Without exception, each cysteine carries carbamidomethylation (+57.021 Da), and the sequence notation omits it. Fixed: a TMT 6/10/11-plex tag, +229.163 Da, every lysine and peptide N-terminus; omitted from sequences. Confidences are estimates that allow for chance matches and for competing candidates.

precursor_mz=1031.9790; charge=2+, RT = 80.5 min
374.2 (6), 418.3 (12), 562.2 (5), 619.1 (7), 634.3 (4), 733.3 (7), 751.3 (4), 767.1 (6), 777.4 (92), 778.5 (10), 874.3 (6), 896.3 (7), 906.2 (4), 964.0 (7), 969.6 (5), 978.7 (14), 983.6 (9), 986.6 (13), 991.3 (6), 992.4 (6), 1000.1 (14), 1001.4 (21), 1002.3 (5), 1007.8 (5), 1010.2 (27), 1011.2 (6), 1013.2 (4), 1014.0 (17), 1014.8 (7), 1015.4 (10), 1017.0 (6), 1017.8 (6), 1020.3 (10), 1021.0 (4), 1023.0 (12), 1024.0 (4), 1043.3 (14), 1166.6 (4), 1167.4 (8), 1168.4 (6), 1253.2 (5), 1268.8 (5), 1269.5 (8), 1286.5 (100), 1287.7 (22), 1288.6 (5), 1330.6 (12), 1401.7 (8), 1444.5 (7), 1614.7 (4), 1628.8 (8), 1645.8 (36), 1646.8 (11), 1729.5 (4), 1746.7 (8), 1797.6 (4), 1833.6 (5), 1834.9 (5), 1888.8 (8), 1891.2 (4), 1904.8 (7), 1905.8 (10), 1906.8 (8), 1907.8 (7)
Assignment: STPFDNEFYNGLCNR
Conf.: 99%
PTMs: only the fixed ones
Precursor error: +0.8 ppm
Backbone bonds with an ion: 11 of 14
Protein match: Complement component C9 (C9, P02748)
Location: 169-183
Neutral mass: 2061.943 Da
Fragment annotation:
* 418.3 = b2
* 562.2 = y4
* 619.1 = y5
* 634.3 = a4
* 733.3 = y6
* 777.4 = b5
* 778.5 = b5 isotope
* 874.3 = b6-NH3
* 896.3 = y7
* 992.4 = a7
* 1020.3 = b7
* 1023.0 = parent-H2O²⁺
* 1043.3 = y8
* 1167.4 = b8
* 1168.4 = b8 isotope
* 1269.5 = y10-NH3
* 1286.5 = y10
* 1287.7 = y10 isotope
* 1330.6 = b9
* 1401.7 = y11
* 1444.5 = b10
* 1614.7 = b12
* 1628.8 = y13-NH3
* 1645.8 = y13
* 1646.8 = y13 isotope
* 1746.7 = y14
* 1888.8 = b14

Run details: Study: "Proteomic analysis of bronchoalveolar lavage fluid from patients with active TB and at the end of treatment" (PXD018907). Organism of origin: Homo sapiens. Conditions of this sample: material: bronchoalveolar lavage fluid supernatant; mixed groups: active TB pretreatment and end of treatment in one TMT set; extract: albumin and IgG depleted, C18 StageTip fractionated peptides; fraction: fraction 4. Peptides were generated by digestion with trypsin. Instrument and fragmentation method: Orbitrap Fusion Lumos, CID. Fragment m/z values are accurate only to about 0.5.